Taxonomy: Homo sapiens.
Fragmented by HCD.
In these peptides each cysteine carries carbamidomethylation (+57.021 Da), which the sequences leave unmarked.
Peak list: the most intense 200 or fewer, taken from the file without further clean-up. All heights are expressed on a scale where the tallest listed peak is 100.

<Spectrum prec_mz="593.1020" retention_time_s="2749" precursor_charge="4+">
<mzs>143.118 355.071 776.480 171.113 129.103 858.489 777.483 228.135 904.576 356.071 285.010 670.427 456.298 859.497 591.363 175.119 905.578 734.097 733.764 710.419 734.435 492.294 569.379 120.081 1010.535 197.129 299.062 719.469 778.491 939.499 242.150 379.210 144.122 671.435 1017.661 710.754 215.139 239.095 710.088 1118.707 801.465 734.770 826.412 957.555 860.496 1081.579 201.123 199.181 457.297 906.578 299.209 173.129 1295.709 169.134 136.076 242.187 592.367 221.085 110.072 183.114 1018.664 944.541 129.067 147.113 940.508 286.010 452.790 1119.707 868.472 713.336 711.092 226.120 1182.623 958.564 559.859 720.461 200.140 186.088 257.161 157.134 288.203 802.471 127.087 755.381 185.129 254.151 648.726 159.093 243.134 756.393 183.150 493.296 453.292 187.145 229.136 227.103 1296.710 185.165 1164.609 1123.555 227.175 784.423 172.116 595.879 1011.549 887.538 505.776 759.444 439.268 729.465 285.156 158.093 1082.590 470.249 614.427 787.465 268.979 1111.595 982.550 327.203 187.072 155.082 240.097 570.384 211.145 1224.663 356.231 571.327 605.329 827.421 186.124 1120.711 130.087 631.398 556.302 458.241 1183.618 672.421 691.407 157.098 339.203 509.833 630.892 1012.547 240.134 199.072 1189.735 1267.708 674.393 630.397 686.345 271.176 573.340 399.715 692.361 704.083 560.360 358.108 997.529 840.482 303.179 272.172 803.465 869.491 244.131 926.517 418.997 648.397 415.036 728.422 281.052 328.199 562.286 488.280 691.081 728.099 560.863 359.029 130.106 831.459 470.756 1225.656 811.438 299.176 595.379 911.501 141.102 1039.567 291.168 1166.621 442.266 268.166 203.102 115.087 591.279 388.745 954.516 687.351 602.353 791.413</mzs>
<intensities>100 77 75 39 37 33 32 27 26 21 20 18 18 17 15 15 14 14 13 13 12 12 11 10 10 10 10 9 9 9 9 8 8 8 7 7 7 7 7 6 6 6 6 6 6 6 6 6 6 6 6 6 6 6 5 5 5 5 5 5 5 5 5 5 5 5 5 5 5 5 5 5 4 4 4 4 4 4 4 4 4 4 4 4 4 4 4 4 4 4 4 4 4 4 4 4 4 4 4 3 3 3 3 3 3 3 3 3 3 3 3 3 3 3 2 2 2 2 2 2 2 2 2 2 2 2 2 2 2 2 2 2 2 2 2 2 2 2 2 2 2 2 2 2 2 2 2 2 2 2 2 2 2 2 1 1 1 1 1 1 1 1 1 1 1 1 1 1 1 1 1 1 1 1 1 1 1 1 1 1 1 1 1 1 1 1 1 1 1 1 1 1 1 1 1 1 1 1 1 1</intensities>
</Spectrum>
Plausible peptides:
1. GLAGGAGGRGELLAATLKGKVLGFR	90%
Mods: none
Formula: C105H181N33O29
Monoisotopic mass: 2368.3703 Da
Precursor error: +3.6 ppm
Share of listed intensity explained: 43%
Protein: KICSTOR complex protein kaptin (KPTN, Q9Y664)
Residues: 30-54
Residues whose order the peaks leave open: G1-L2, G5-A6, G7-L13, G19-K20, G23-F24
Annotated peaks:
175.119 → y1
379.210 → y3
492.294 → y4
591.363 → y5
776.480 → y7
388.745 → y7++
904.576 → y8
452.790 → y8++
1017.661 → y9
1118.707 → y10
559.859 → y10++
1189.735 → y11
595.379 → y11++
630.892 → y12++
648.397 → y19+++
691.081 → y21+++
710.088 → y22+++
733.764 → y23+++
171.113 → b2
242.150 → b3
299.176 → b4
158.093 → y1-NH3
143.118 → a2
271.176 → a4
186.088 → internal AGG
226.120 → internal AAT-H2O
244.131 → internal AAT
299.209 → internal LKG
120.081 → imm F
144.122 → a2 M+1
172.116 → b2 M+1
453.292 → y8++ M+1
493.296 → y4 M+1
560.360 → y10++ M+1
560.863 → y10++ M+2
592.367 → y5 M+1
631.398 → y12++ M+1
710.419 → y22+++ M+1
710.754 → y22+++ M+2
711.092 → y22+++ M+3
734.097 → y23+++ M+1
734.435 → y23+++ M+2
734.770 → y23+++ M+3
777.483 → y7 M+1
778.491 → y7 M+2
905.578 → y8 M+1
906.578 → y8 M+2
1018.664 → y9 M+1
1119.707 → y10 M+1
1120.711 → y10 M+2